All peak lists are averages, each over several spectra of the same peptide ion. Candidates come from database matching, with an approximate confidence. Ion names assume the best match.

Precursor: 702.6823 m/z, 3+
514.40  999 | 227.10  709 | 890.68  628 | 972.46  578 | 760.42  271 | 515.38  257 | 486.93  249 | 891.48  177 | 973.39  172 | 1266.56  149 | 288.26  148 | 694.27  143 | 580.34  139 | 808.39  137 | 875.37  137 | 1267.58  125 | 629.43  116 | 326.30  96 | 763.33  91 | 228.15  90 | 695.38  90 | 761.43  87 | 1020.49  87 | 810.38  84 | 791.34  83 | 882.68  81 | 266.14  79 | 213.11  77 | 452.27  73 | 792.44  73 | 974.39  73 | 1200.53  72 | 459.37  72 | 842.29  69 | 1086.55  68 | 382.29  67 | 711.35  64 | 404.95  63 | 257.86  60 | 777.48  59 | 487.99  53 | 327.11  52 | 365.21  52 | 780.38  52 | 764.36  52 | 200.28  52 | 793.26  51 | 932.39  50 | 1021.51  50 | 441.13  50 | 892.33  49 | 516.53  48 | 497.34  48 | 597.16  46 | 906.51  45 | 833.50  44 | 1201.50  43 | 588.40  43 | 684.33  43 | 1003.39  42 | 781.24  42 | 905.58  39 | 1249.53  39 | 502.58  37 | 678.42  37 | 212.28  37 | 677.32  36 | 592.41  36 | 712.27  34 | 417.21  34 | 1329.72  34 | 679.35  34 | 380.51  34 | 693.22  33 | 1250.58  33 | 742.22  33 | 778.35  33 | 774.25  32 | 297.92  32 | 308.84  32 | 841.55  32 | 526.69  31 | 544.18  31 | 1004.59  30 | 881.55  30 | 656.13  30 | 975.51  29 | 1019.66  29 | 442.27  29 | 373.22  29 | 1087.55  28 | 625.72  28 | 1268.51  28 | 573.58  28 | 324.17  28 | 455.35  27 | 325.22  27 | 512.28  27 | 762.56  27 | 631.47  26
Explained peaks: 288.26 -> y2 | 417.21 -> y3 | 514.40 -> y4 | 629.43 -> y5 | 760.42 -> y6 | 875.37 -> y7 | 972.46 -> y8 | 486.93 -> y8 2+ | 1086.55 -> y9 | 890.68 -> y15 2+ | 227.10 -> b2 | 326.30 -> b3 | 777.48 -> b7 | 905.58 -> b8 | 1020.49 -> b9 | 515.38 -> y4 isotope | 761.43 -> y6 isotope | 778.35 -> b7 isotope | 973.39 -> y8 isotope | 1021.51 -> b9 isotope | 1087.55 -> y9 isotope
Interpretation: LLVPPAWQN[Deamidated]NPDMDPELR
Confidence: possible
Close rivals: LLVPPAWQNN[Deamidated]PDMDPELR (unlikely)
Protein match: Glutamate synthase [NADPH] large chain (gltB, P09831)

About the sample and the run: The sample derives from Escherichia coli. Precursors were fragmented using HCD. The fragment scans are low resolution (about ±0.5 m/z).